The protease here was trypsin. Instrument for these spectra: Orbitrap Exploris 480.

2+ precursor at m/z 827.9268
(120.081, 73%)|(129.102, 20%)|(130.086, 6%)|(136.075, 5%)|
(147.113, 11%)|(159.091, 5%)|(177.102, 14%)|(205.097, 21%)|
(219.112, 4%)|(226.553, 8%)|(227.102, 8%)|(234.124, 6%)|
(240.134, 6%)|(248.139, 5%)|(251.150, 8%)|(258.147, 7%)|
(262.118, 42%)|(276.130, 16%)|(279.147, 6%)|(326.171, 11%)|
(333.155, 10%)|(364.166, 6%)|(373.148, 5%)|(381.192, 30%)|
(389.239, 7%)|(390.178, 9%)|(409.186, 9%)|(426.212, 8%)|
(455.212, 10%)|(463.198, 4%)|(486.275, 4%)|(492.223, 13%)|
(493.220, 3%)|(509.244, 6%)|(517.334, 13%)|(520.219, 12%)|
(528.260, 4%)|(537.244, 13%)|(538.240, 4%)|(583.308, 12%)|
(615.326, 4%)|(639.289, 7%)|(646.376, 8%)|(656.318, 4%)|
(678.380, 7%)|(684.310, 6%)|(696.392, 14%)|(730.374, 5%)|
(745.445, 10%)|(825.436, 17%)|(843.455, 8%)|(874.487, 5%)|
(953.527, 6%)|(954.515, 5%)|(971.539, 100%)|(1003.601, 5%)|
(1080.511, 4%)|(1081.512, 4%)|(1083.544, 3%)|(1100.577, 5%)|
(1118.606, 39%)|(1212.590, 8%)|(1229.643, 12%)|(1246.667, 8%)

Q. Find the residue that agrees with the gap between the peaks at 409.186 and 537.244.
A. Peak-to-peak difference 128.058; matches glutamine (Q), residue mass 128.059.

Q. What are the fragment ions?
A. 147.113 -> y1 +K, 389.239 -> y3 +LE, 517.334 -> y4 +K, 646.376 -> y5 +E, 745.445 -> y6 +V, 874.487 -> y7 +E, 971.539 -> y8 +P, 486.275 -> y8++, 1118.606 -> y9 +F, 1246.667 -> y10 +Q, 205.097 -> b2 +FG, 262.118 -> b3 +G, 409.186 -> b4 +F, 537.244 -> b5 +Q, 684.310 -> b6 +F, 129.102 -> y1-H2O, 130.086 -> y1-NH3, 258.147 -> y2-H2O, 953.527 -> y8-H2O, 954.515 -> y8-NH3, 1229.643 -> y10-NH3, 615.326 -> y10-NH3++, 520.219 -> b5-NH3, 177.102 -> a2, 234.124 -> a3, 381.192 -> a4, 656.318 -> a6, 227.102 -> internal PE, 326.171 -> internal PEV, 333.155 -> internal GFQ, 390.178 -> internal GGFQ, 455.212 -> internal PEVE, 583.308 -> internal PEVEK, 696.392 -> internal PEVEKL, 120.081 -> immonium F

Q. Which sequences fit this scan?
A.
- FGGFQFPEVEKLEK - 0.99

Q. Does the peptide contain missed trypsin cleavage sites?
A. Missed after K11; count 1.